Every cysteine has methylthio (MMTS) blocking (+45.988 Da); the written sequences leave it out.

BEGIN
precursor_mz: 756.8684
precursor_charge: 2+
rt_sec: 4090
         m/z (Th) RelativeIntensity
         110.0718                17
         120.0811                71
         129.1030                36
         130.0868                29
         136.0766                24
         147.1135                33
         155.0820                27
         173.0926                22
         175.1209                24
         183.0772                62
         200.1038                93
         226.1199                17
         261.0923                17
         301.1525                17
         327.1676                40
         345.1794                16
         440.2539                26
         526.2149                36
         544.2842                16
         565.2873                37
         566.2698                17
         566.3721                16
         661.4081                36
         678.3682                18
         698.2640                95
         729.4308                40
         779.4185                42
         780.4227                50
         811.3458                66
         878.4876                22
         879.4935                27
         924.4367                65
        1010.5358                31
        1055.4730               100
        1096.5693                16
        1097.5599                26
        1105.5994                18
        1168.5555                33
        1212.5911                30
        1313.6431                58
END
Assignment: ATATIMLLGDTCTR
Posterior probability: 0.99
Modified residues: only the fixed ones; Chemical formula: C61H109N17O21S3; Monoisotopic mass: 1511.7146 Da; Explained intensity: 39%; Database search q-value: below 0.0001; Taxon: Saccharomyces cerevisiae; Neutral mass: 1511.722 Da; Stretches of unproven order: A1-T2, A3-T4, G9-D10, T11-T13
Peaks accounted for:
155.0820 b2-H2O
173.0926 b2
175.1209 y1
226.1199 b3-H2O
327.1676 b4-H2O
345.1794 b4
440.2539 b5-H2O
526.2149 y4
698.2640 y6
811.3458 y7
924.4367 y8
1055.4730 y9
1168.5555 y10

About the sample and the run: Sample from Saccharomyces cerevisiae. Sample conditions: material: mitochondria; method: Orbitrap Exploris 480, DDA positive mode. Digested with trypsin.